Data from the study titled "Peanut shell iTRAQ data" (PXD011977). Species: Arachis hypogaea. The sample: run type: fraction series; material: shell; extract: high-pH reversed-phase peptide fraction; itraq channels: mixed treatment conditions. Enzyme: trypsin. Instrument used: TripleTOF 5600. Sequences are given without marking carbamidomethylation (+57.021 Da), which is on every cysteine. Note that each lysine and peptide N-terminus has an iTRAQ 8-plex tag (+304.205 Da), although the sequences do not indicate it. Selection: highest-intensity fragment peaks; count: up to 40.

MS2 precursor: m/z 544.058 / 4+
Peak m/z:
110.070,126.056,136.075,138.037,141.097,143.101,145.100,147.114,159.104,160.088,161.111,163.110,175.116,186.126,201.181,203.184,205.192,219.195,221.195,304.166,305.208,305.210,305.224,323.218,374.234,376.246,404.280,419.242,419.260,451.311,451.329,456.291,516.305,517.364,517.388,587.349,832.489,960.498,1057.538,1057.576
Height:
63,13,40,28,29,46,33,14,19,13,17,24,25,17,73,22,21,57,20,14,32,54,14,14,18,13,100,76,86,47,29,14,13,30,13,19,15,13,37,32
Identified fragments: 404.280 is b1, 110.070 is Imm-H, 305.210 is intact tag, 451.311 is y1, 1057.576 is y7, 517.364 is b2, 960.498 is y6
Putative peptide: VILSDANVPGEGEHK
Match probability: 0.90
Next best: none in contention
Modified residues: only the fixed ones | Formula: C81[13C]14H157N25[15N]2O30 | Calculated monoisotopic mass: 2172.2000 Da | Backbone bonds with an ion: 5 of 14 | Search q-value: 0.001 | Observed mass: 2172.203 Da | Stretches of unproven order: L3-V8, G10-H14